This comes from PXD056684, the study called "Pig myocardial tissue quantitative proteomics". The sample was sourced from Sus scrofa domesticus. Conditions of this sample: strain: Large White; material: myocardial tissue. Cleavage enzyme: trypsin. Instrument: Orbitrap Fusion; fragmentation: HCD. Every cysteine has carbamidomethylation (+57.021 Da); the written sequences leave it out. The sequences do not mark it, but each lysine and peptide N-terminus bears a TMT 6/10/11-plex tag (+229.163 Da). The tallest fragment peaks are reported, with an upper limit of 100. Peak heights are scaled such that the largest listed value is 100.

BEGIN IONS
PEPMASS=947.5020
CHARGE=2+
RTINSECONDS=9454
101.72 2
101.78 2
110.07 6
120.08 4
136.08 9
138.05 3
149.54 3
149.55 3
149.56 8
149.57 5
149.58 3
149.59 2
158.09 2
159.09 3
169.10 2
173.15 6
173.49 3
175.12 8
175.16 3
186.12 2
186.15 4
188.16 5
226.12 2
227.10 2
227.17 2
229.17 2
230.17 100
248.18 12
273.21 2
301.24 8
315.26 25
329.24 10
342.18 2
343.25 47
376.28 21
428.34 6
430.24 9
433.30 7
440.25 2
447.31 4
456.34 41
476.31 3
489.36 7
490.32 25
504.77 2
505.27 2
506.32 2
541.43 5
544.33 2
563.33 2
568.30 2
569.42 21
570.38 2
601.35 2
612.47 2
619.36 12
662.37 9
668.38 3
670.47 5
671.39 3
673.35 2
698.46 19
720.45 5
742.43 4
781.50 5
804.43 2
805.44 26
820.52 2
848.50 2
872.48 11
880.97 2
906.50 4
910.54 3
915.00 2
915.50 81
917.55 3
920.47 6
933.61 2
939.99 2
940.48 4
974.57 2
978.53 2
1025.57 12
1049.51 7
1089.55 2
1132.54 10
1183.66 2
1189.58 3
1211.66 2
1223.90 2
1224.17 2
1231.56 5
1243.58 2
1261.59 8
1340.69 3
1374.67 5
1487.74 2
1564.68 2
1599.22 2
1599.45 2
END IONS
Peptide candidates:
- LLIEM[Oxidation]EDWEGGK (99%)
Modifications: oxidation on M5
Elemental formula: C79[13C]8H138N16[15N]2O26S
Calculated monoisotopic mass: 1892.9959 Da
Neutral mass: 1892.989 Da
Residues the ladder does not order: none
Peak labels:
| m/z | ion |
|---|---|
| 376.28 | y1+ |
| 433.30 | y2+ |
| 490.32 | y3+ |
| 619.36 | y4+ |
| 805.44 | y5+ |
| 920.47 | y6+ |
| 1049.51 | y7+ |
| 343.25 | b1+ |
| 456.34 | b2+ |
| 569.42 | b3+ |
| 698.46 | b4+ |
| 601.35 | y4-H2O+ |
| 1132.54 | y8-CH4SO+ |
| 1261.59 | y9-CH4SO+ |
| 1374.67 | y10-CH4SO+ |
| 781.50 | b5-CH4SO+ |
| 910.54 | b6-CH4SO+ |
| 1025.57 | b7-CH4SO+ |
| 1340.69 | b9-CH4SO+ |
| 315.26 | a1+ |
| 428.34 | a2+ |
| 541.43 | a3+ |
| 670.47 | a4+ |
| 915.50 | prec-CH4SO++ |
| 159.09 | Imm-W |
| 230.17 | cleaved tag |